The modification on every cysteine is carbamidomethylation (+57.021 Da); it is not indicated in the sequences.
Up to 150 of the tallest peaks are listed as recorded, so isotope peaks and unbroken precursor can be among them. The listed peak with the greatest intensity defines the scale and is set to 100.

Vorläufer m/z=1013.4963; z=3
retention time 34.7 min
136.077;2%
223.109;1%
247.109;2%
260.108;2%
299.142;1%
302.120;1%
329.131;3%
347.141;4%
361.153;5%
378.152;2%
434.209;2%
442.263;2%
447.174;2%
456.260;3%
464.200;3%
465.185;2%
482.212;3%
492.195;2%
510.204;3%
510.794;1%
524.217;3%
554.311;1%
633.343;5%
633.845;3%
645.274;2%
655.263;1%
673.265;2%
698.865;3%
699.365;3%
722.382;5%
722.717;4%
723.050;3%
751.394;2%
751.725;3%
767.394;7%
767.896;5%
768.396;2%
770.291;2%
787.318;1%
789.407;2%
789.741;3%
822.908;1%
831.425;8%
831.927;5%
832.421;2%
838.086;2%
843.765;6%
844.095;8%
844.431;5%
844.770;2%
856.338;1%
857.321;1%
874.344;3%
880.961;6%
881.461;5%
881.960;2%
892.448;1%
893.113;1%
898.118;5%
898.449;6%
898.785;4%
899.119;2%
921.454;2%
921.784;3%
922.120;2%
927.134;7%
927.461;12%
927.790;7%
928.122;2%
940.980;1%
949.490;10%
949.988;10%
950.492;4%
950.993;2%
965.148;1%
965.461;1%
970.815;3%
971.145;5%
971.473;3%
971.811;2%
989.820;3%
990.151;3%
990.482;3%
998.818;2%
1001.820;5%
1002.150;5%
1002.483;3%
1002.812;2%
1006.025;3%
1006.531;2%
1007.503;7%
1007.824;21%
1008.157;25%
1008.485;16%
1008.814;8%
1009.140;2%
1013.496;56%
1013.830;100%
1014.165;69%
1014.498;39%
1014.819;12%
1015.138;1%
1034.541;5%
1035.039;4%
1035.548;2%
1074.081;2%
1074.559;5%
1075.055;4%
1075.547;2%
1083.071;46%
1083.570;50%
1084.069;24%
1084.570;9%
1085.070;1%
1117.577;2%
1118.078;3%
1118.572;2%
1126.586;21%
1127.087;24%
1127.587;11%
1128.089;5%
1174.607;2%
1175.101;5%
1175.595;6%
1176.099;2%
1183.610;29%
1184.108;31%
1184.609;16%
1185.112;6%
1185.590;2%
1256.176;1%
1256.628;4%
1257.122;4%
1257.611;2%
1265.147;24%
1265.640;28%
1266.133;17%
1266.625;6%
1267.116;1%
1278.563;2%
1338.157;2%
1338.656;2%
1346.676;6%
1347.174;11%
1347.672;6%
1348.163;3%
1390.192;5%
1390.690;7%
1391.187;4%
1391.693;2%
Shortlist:
* AGMSYYNSPGLHVQHMGTSHGITRPSPR (firm)
Modifications: none | Molecular formula: C130H200N42O39S2 | Calculated mass: 3037.4399 Da | Precursor error: +8.9 ppm | Share of listed intensity explained: 88% | Bonds covered: 20 of 27 | Taxon: Homo sapiens | Observed mass: 3037.467 Da | Order not fixed by the main ion series: G17-T18, G21-R24, P25-R28
Peak identities: y(4) = 456.260; y(8)++ = 442.263; y(9)++ +H = 510.794; y(10)++ +S = 554.311; y(12)++ +GT = 633.343; y(13)++ +M = 698.865; y(14)++ +H = 767.394; y(15)++ +Q = 831.425; y(16)++ +V = 880.961; y(17)++ +H = 949.490; y(18)++ +L = 1006.025; y(19)++ +G = 1034.541; y(20)++ +P = 1083.071; y(21)++ +S = 1126.586; y(22)++ +N = 1183.610; y(23)++ +Y = 1265.147; y(24)++ +Y = 1346.676; y(25)++ +S = 1390.192; y(25)+++ = 927.134; y(26)+++ +M = 970.815; y(27)+++ +G = 989.820; b(3) +AGM = 260.108; b(4) +S = 347.141; b(5) +Y = 510.204; b(6) +Y = 673.265; b(7) +N = 787.318; b(8) +S = 874.344; b(12) = 1278.563; y(15)-NH3++ = 822.908; y(17)-NH3++ = 940.980; y(20)-NH3++ = 1074.559; y(21)-H2O++ = 1117.577; y(22)-H2O++ = 1174.607; y(22)-NH3++ = 1175.101; y(23)-NH3++ = 1256.628; y(24)-NH3++ = 1338.157; b(4)-H2O = 329.131; b(5)-H2O = 492.195; b(6)-H2O = 655.263; b(7)-NH3 = 770.291; b(8)-H2O = 856.338; b(8)-NH3 = 857.321; a(5) = 482.212; a(6) = 645.274; p-H2O+++ = 1007.503; p-NH3+++ = 1007.824; p+++ = 1013.496; immonium Y = 136.077; y(12)++ isotope = 633.845; y(13)++ isotope = 699.365; y(14)++ isotope = 767.896; y(14)++ 2nd isotope = 768.396; y(15)++ isotope = 831.927; y(15)++ 2nd isotope = 832.421; y(16)++ isotope = 881.461; y(16)++ 2nd isotope = 881.960; y(25)+++ isotope = 927.461; y(25)+++ 2nd isotope = 927.790; y(25)+++ 3rd isotope = 928.122; y(17)++ isotope = 949.988; y(17)++ 2nd isotope = 950.492; y(17)++ 3rd isotope = 950.993; y(26)+++ isotope = 971.145; y(26)+++ 2nd isotope = 971.473; y(26)+++ 3rd isotope = 971.811; y(27)+++ isotope = 990.151; y(27)+++ 2nd isotope = 990.482; y(18)++ isotope = 1006.531; p-NH3+++ isotope = 1008.157; p-NH3+++ 2nd isotope = 1008.485; p-NH3+++ 3rd isotope = 1008.814; p+++ isotope = 1013.830; p+++ 2nd isotope = 1014.165; p+++ 3rd isotope = 1014.498; y(19)++ isotope = 1035.039; y(19)++ 2nd isotope = 1035.548; y(20)-NH3++ isotope = 1075.055; y(20)-NH3++ 2nd isotope = 1075.547; y(20)++ isotope = 1083.570; y(20)++ 2nd isotope = 1084.069; y(20)++ 3rd isotope = 1084.570; y(21)-H2O++ isotope = 1118.078; y(21)-H2O++ 2nd isotope = 1118.572; y(21)++ isotope = 1127.087; y(21)++ 2nd isotope = 1127.587; y(21)++ 3rd isotope = 1128.089; y(22)-NH3++ isotope = 1175.595; y(22)-NH3++ 2nd isotope = 1176.099; y(22)++ isotope = 1184.108; y(22)++ 2nd isotope = 1184.609; y(22)++ 3rd isotope = 1185.112; y(23)-NH3++ isotope = 1257.122; y(23)++ isotope = 1265.640; y(23)++ 2nd isotope = 1266.133; y(23)++ 3rd isotope = 1266.625; y(24)-NH3++ isotope = 1338.656; y(24)++ isotope = 1347.174; y(24)++ 2nd isotope = 1347.672; y(24)++ 3rd isotope = 1348.163; y(25)++ isotope = 1390.690; y(25)++ 2nd isotope = 1391.187; y(25)++ 3rd isotope = 1391.693

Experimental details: The sample material stems from Homo sapiens. enzyme=trypsin. Fragmentation | HCD.